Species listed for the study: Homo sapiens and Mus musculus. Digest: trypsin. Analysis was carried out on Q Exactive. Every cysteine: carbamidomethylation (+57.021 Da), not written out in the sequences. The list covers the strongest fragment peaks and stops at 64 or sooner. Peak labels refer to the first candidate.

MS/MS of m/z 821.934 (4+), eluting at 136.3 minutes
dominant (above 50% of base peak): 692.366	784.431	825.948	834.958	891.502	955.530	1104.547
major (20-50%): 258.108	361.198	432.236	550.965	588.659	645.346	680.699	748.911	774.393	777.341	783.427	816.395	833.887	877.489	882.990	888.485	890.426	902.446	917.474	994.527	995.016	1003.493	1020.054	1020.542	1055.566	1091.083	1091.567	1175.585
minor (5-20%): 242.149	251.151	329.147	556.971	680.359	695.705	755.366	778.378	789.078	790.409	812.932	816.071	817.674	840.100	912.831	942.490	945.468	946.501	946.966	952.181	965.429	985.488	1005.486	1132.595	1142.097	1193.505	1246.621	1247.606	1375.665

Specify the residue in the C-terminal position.
Residue: arginine (R).

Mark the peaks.
242.149 [int(QL)], 258.108 [int(QE)], 329.147 [int(QEA)], 361.198 [y2+], 432.236 [y3+], 556.971 [b15+++], 645.346 [y5+], 680.359 [b18+++], 680.699 [b18+++ M+1], 692.366 [b12++], 748.911 [b13++], 774.393 [y6+], 784.431 [b14++], 817.674 [parent-NH3++++], 825.948 [b15-H2O++], 834.958 [b15++], 882.990 [b16-NH3++], 891.502 [b16++], 902.446 [y7+], 942.490 [y17-H2O++], 955.530 [b17++], 985.488 [y8-H2O+], 1003.493 [y8+], 1020.054 [b18++], 1055.566 [b19++], 1091.083 [b20++], 1104.547 [y9+], 1132.595 [b21-H2O++], 1175.585 [y10+], 1246.621 [y11+], 1375.665 [y12+]

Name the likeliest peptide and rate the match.
SREEAARTQQLLLATLQEAATTQENVAWR [0.99]

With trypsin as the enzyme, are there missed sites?
Yes, 2; the enzyme did not cut after R2 and R7.

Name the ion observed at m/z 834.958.
It is b15++ at m/z 834.958: the first 15 residues (SREEAARTQQLLLAT), charge 2+.

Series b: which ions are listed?
b12, b13, b14, b15, b16, b17, b18, b19 and b20.